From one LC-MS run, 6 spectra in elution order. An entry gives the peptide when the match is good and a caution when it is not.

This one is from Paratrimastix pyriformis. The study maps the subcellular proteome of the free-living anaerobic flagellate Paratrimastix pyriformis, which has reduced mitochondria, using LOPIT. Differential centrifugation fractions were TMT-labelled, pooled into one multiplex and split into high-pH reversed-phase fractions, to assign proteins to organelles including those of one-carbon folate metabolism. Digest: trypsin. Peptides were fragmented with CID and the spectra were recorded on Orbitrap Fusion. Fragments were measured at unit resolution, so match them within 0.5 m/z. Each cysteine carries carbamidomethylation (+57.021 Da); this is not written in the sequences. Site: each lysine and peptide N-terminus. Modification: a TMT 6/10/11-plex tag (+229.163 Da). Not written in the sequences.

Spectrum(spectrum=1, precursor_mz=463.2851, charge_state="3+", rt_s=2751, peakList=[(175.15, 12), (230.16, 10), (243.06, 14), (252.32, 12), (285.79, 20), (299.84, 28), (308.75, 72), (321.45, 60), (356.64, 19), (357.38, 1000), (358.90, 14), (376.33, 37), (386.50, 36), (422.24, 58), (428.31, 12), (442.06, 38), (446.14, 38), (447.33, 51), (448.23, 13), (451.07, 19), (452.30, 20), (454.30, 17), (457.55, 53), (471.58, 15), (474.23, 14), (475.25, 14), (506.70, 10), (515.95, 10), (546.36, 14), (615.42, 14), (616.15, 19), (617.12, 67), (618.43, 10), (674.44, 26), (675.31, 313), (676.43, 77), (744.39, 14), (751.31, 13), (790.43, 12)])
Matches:
- RVIN[Deamidated]GGNAK (0.98)
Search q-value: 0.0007 | Protein's organism: Paratrimastix pyriformis
Fragment ions: b4(2+) (357.38); y5 (675.31); y5 13C (676.43); y2 (447.33); y1 (376.33); b3(2+) (299.84); y2 13C (448.23)

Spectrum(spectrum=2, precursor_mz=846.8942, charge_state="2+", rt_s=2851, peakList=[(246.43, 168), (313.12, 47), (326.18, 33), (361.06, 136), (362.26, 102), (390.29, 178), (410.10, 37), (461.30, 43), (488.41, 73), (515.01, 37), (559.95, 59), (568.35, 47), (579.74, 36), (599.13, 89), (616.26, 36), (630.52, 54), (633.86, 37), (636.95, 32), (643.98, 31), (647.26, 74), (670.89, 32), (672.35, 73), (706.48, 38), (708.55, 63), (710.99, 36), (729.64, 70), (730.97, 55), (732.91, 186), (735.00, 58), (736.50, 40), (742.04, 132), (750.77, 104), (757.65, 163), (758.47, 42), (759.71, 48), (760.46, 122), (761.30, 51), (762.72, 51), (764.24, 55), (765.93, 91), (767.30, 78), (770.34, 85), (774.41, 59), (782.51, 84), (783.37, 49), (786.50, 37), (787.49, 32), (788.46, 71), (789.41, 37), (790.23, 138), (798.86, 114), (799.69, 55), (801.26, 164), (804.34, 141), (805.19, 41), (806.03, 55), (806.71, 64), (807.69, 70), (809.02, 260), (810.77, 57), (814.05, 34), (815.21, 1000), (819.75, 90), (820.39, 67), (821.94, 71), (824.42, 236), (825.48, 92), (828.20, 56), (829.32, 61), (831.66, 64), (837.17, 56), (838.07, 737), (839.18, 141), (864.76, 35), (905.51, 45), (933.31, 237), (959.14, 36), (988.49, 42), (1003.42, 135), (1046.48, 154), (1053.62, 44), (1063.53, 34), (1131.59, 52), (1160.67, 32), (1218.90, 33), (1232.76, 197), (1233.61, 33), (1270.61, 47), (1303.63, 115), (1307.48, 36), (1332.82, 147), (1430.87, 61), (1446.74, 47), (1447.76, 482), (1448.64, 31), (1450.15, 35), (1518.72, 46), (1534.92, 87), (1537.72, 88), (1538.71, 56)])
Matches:
- CATQNELNGDDAR (0.99)
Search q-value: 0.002
Fragment ions: parent-18(2+) (838.07); b11 (1447.76); b6 (933.31); y11 (1232.76); b1 (390.29); y2 (246.43); b7 (1046.48); b10 (1332.82); b5 (804.34); y3 (361.06); y9 (1003.42); y7 (760.46); y12 (1303.63); y6 (647.26); b4-18 (672.35); y10 (1131.59); y7 13C (761.30); b12 (1518.72); a6 (905.51); b2 (461.30); b5 13C (805.19); b5-18 (786.50); y11 13C (1233.61); b8 (1160.67); b11 13C (1448.64)

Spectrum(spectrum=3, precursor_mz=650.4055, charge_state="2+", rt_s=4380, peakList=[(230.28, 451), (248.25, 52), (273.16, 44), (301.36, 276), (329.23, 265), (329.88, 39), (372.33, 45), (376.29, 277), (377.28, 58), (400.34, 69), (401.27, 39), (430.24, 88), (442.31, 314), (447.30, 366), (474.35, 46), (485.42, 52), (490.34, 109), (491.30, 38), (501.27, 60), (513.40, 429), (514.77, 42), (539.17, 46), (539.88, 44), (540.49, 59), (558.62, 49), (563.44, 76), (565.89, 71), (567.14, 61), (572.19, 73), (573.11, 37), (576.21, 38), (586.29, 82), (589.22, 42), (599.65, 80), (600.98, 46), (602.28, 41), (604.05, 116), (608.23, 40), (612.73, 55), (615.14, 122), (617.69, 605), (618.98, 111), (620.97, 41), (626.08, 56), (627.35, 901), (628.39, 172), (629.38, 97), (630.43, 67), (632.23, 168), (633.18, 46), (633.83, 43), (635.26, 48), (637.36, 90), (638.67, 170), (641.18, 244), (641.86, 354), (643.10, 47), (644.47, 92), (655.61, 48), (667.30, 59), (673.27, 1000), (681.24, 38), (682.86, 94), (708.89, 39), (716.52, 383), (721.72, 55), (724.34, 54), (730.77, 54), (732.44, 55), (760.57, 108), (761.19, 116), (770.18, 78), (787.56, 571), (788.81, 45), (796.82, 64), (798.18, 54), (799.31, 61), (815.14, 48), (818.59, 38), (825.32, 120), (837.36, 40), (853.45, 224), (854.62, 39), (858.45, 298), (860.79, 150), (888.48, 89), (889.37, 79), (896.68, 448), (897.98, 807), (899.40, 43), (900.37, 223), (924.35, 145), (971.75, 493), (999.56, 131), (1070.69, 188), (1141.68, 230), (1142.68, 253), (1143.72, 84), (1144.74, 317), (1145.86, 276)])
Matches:
- VLANPQ[Deamidated]AK (0.99)
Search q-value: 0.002 | Protein's organism: Paratrimastix pyriformis
Fragment ions: y4 (673.27); b4 (627.35); y5 (787.56); y7 (971.75); b3 (513.40); y2 (447.30); parent-18(2+) (641.86); b2 (442.31); y6 (858.45); y1 (376.29); a1 (301.36); b1 (329.23); b6 (853.45); b4 13C (628.39); y2-17 or y6(2+) (430.24); y1 13C (377.28); a3 (485.42); b6 13C (854.62)

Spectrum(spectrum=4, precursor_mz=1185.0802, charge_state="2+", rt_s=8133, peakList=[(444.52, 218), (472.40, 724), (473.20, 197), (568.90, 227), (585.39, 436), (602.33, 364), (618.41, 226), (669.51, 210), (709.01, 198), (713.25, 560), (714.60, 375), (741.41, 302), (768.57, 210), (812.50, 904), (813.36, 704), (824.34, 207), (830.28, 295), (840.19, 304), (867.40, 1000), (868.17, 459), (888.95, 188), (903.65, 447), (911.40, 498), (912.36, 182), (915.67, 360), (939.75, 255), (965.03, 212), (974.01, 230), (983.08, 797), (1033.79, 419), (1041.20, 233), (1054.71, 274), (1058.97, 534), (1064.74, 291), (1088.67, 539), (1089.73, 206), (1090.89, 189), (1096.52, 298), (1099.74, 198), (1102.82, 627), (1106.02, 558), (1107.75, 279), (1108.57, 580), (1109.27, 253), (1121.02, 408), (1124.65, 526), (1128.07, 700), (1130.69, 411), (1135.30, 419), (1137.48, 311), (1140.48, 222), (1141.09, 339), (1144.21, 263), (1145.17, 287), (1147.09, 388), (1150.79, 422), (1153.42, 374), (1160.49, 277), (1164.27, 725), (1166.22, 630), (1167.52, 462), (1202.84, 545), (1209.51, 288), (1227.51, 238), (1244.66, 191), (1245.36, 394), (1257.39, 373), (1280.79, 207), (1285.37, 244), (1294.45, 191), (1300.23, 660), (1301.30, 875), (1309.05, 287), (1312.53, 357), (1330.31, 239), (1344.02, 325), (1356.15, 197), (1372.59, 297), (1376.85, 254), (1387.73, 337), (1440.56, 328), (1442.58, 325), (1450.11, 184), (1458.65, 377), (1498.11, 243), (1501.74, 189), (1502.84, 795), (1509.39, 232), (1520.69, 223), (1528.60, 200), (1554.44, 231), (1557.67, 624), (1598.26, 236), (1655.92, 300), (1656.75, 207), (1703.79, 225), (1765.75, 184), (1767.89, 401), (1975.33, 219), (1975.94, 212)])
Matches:
- LEIQVVNVDFDSDACQMR picked at isotope +1 (0.55)
- LEIQVVNVDFDSDACQ[Deamidated]MR (0.45)
Protein's organism: Paratrimastix pyriformis
Fragment ions (first sequence): y7 (867.40); b5 (812.50); b2 (472.40); b4 (713.25); b8 (1124.65); b6 (911.40); b3 (585.39); y14 (1655.92); b8-17 (1107.75); y10-17 (1227.51); b13 (1703.79); y14 13C (1656.75); y10 (1244.66); b11 (1501.74); y15-18 (1765.75); b6 13C (912.36)

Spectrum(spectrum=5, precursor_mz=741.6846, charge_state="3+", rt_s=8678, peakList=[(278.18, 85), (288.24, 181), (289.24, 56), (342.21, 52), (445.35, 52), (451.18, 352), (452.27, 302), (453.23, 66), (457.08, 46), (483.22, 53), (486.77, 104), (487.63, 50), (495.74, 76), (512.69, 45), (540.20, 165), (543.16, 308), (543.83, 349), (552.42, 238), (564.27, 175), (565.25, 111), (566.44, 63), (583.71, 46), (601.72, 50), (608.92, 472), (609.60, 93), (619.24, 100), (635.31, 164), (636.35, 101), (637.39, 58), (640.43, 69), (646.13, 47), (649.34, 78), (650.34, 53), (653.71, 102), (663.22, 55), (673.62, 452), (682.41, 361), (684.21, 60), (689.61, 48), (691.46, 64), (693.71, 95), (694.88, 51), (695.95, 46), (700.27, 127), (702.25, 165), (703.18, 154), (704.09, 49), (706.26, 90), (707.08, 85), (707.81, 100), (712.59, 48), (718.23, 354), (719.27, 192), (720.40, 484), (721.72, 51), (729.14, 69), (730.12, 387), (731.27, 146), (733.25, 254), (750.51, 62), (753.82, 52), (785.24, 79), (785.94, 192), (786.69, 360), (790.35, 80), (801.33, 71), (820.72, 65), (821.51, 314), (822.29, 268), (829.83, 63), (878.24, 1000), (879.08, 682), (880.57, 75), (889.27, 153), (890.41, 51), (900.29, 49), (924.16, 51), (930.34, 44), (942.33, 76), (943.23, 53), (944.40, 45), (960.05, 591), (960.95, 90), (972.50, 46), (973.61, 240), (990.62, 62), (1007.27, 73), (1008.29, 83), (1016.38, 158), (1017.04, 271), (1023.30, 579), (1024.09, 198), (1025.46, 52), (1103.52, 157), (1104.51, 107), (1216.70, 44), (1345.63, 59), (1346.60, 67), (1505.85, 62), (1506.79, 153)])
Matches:
- EACEAVTILECPPM[Oxidation]VVC (0.90)
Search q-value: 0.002 | Protein's organism: Paratrimastix pyriformis
Fragment ions: y7 (878.24); y7 13C (879.08); b16(2+) (1023.30); b9(2+) (608.92); b10(2+) (673.62); y6 (718.23); b8-18(2+) (543.16); b15(2+) (973.61); b8(2+) (552.42); b8 (1103.52); b6 (889.27); y6-18 (700.27); b8 13C (1104.51); y2 (278.18); b5 (790.35); y8 (1007.27); b10 (1345.63); b6 13C (890.41); b7-18 (972.50); b9 (1216.70)

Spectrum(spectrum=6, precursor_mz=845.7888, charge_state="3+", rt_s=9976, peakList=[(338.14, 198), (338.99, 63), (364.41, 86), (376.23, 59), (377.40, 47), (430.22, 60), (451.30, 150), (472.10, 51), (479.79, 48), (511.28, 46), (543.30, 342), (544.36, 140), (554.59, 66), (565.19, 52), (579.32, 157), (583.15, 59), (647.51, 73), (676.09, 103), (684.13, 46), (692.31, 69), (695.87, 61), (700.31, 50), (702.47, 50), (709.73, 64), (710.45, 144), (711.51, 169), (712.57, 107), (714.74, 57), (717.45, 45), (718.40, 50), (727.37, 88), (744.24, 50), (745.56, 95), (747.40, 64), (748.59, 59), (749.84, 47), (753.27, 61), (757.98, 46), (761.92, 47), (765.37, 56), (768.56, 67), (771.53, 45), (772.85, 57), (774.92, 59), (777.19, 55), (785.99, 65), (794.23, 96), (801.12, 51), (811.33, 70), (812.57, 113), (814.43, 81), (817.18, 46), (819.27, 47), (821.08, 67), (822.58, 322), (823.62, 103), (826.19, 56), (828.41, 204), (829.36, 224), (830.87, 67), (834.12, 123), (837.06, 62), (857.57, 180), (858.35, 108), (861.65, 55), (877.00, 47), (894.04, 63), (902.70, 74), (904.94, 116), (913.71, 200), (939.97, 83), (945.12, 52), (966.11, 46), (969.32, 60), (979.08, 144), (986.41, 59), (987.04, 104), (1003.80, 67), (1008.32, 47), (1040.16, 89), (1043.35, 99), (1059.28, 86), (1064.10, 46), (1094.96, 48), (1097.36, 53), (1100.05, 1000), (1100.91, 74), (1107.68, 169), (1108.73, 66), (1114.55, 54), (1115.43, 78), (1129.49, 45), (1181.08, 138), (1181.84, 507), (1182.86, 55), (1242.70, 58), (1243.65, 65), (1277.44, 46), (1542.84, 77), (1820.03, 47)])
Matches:
- SLLPSLPAVGEGAQEFMQLYR (0.99)
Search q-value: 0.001 | Protein's organism: Paratrimastix pyriformis
Fragment ions: b19(2+) (1100.05); b3 (543.30); b6-18 (822.58); b16(2+) (913.71); y2 (338.14); y6 (857.57); b13(2+) (711.51); b9 (1107.68); y4 (579.32); y3 (451.30); b17(2+) (979.08); y5 (710.45); b3 13C (544.36); b20(2+) (1181.08); y16(2+) (904.94); a6 (812.57); b6-18 13C (823.62); b12(2+) (676.09); b18(2+) (1043.35); b5 (727.37); b5(2+) (364.41); b11(2+) (647.51); y5-18 (692.31); b9 13C (1108.73); b2 (430.22); y7 (986.41); y10 (1242.70); y12(2+) (714.74); y8 (1114.55)